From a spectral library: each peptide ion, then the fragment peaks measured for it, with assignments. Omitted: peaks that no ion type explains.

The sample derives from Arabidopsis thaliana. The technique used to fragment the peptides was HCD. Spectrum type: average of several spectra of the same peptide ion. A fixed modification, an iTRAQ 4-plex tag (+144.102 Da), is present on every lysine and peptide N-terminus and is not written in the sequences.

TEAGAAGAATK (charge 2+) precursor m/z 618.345
145.1091	701 tag ion;
218.1622	737 a_1;
246.1570	445 b_1;
291.2158	999 y_1;
347.2050	119 a_2;
374.2526	125 y_2-H2O;
375.2012	444 b_2;
392.2628	864 y_2;
446.2371	427 b_3;
463.3021	407 y_3;
503.2591	534 b_4;
534.3411	122 y_4;
546.2976	152 a_5;
574.2942	327 b_5;
591.3593	246 y_5;
645.3387	108 b_6;
662.3997	291 y_6;
702.3500	163 b_7;
790.4553	115 y_8
Confidence: 0.99

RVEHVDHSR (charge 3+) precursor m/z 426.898
110.0711	999 imm(H);
151.1099	48 b_1++;
158.0919	132 y_1-NH3;
175.1191	555 y_1;
200.1085	130 y_3++;
207.0858	43 internal HS-H2O;
225.0980	243 internal HS;
253.0934	297 internal DH;
262.1509	305 y_2;
265.1644	226 b_3++;
301.2119	105 b_1;
325.1819	75 b_4-NH3++;
333.6927	240 b_4++;
372.2842	67 a_2;
381.2003	139 y_3-H2O;
383.2520	67 b_2-NH3;
399.2095	816 y_3;
440.7448	61 b_6++;
496.2291	90 y_4-H2O;
501.3271	221 a_3;
512.2953	299 b_3-NH3;
514.2360	248 y_4;
529.3206	391 b_3;
613.3078	145 y_5;
638.3817	220 a_4;
666.3799	244 b_4
Confidence: 0.99

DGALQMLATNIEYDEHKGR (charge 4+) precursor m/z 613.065
101.0698	123 imm(Q);
104.0517	266 imm(M);
110.0700	451 imm(H);
129.0645	131 internal GA;
136.0741	371 imm(Y);
145.1067	177 tag ion;
175.1170	145 y_1;
216.0959	182 internal TN;
232.1373	95 y_2;
260.1332	64 b_1;
317.1538	80 b_2;
321.1991	112 y_4++;
360.1965	230 a_3;
376.7116	89 y_5-H2O++;
385.7197	126 y_5++;
388.1902	971 b_3;
473.2786	136 a_4;
501.2733	584 b_4;
504.3269	66 y_3;
524.7628	173 y_7++;
580.2790	67 y_8-H2O++;
589.2789	73 y_8++;
629.3304	999 b_5;
641.3879	143 y_4;
760.3676	260 b_6;
770.4280	112 y_5;
885.4619	84 y_6;
1048.5140	100 y_7
Confidence: 0.99

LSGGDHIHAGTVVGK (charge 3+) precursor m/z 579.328
110.0713	999 imm(H);
145.1088	236 tag ion;
181.1083	100 internal HA-CO;
209.1034	198 internal HA;
212.1030	31 internal AGT-H2O;
223.1554	63 internal HI-CO;
230.1136	27 internal AGT;
230.1986	42 a_1;
251.1503	62 internal HI;
258.1938	70 b_1;
291.2151	219 y_1;
348.2365	489 y_2;
356.1808	153 b_6++;
402.2472	27 b_3;
447.3049	299 y_3;
459.2685	58 b_4;
546.3730	62 y_4;
574.2953	659 b_5;
647.4204	33 y_5;
683.3595	150 a_6;
686.4320	38 y_6-H2O;
693.3448	45 b_6-H2O;
704.4430	137 y_6;
711.3545	309 b_6;
775.4793	104 y_7;
796.4441	36 a_7;
824.4375	55 b_7;
912.5392	34 y_8
Confidence: 0.99